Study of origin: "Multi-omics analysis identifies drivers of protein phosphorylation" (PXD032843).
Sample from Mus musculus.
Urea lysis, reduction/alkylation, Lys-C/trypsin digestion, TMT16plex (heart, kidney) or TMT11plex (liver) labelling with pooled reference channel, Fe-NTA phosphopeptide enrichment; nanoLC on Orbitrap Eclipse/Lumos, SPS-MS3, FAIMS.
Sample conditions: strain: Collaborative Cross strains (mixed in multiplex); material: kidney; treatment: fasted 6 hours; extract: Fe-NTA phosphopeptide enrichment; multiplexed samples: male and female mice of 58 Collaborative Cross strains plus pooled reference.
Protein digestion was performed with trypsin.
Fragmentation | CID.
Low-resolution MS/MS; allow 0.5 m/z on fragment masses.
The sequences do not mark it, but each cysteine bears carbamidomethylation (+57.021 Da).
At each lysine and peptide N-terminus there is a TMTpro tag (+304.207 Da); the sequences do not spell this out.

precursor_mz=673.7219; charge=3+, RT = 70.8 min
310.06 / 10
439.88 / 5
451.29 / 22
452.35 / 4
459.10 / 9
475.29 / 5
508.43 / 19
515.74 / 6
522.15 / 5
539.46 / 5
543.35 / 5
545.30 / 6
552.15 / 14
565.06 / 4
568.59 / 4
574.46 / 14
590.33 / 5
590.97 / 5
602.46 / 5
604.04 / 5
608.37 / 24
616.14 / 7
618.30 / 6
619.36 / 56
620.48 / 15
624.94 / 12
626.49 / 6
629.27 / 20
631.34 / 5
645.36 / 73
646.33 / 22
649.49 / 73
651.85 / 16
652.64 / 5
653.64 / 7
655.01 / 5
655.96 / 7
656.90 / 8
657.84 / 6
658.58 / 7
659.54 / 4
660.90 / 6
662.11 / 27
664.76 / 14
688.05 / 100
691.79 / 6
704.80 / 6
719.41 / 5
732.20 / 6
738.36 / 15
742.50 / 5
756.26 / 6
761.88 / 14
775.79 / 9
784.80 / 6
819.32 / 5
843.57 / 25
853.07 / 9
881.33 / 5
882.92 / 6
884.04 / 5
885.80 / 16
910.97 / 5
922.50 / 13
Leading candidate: VAVAPPPS(+79.97)PSLPAK 0.95
Calculated mass: 2018.1463 Da
Matched intensity: 40%
Organism: Mus musculus
Measured neutral mass: 2018.144 Da
Cleavage: one end was not made by the enzyme
Order not shown by the fragments: V1-A2, P6-L11, P12-A13
Fragment assignments:
mz,ion
451.29,y1
452.35,y1 M+1
475.29,b2
552.15,b9-H3PO4^2+ or b8^2+
574.46,b3
619.36,y3
620.48,y3 M+1
645.36,b4
646.33,b4 M+1
651.85,b11-H3PO4^2+
688.05,y10^2+
742.50,b5